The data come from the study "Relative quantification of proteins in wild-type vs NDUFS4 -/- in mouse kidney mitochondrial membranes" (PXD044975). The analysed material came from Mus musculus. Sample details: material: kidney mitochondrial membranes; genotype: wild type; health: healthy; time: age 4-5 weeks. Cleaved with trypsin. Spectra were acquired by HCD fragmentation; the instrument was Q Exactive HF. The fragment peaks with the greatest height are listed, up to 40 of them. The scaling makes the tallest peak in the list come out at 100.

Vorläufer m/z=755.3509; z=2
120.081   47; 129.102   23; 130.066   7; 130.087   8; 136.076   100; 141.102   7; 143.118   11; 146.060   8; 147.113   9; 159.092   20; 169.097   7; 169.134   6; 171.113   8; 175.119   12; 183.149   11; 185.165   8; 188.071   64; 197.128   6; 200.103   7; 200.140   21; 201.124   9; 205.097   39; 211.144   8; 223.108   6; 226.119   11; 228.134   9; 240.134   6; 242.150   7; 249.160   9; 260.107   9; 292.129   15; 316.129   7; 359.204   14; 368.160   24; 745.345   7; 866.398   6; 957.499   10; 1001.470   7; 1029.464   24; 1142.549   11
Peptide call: GLAVDHDTGYIYW, probability 0.99
Elemental formula: C71H96N16O21; Calculated mass: 1508.6936 Da; Mass error: -4.2 ppm; Share of listed intensity explained: 41%; Backbone bonds with an ion: 6 of 12; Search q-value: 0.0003; Species: Mus musculus; Specificity: one end was not made by the enzyme
Peak labels: imm Y 136.076; a2 143.118; imm W 159.092; b2 171.113; y1 205.097; b3 242.150; y2 368.160; b9 866.398; a10 1001.470; b10 1029.464; b11 1142.549